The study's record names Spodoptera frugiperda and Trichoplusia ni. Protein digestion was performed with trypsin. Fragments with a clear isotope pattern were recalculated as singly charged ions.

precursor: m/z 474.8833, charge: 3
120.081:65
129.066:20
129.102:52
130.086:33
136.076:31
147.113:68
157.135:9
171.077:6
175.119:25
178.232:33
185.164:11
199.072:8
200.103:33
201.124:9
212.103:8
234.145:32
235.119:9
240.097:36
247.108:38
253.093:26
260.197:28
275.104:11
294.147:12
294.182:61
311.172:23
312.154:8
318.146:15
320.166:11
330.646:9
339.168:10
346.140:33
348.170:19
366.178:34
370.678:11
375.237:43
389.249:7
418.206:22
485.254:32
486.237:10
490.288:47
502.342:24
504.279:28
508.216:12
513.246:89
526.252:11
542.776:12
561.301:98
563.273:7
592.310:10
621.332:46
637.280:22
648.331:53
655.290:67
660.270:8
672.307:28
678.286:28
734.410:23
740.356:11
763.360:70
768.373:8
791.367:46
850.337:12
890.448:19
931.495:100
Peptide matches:
- HDLFM(+15.99)DSGESIR, 0.99
PTMs: oxidation on M5 | Chemical formula: C59H91N17O22S | Calculated mass: 1421.6245 Da | Share of listed intensity explained: 32% | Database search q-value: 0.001
Ions assigned: {"175.119": "y1+", "375.237": "y3+", "504.279": "y4+", "561.301": "y5+", "648.331": "y6+", "763.360": "y7+", "253.093": "b2+", "366.178": "b3+", "513.246": "b4+", "330.646": "b5++", "348.170": "b3-H2O+", "485.254": "a4+", "120.081": "F immonium"}